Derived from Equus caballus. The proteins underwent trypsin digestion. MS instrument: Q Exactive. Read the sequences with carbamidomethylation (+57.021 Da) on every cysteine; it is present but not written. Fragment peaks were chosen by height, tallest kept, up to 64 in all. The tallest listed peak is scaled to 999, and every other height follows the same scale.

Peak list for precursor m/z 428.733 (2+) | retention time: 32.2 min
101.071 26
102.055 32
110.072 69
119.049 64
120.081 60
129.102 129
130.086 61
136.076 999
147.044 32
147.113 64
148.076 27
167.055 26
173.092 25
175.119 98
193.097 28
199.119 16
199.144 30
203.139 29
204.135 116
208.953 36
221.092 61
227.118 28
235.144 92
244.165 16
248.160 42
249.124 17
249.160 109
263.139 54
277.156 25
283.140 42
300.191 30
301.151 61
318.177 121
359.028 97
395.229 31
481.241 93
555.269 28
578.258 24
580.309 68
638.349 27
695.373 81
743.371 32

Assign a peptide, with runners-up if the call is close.
1) IYVYNGK: very strong

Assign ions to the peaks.
129.102  y1-H2O
130.086  y1-NH3
136.076  imm. Y
147.113  y1
204.135  y2
235.144  internal YV-CO
249.160  a2
263.139  internal YV
277.156  b2
301.151  y3-NH3
318.177  y3
481.241  y4
580.309  y5
743.371  y6

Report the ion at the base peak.
The peak at m/z 136.076 comes from imm. Y, that is, the immonium ion of tyrosine.

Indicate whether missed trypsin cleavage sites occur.
No site was missed.

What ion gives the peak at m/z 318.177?
m/z 318.177 is due to y3, that is, the last 3 residues (NGK), charge 1+.

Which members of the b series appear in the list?
b2.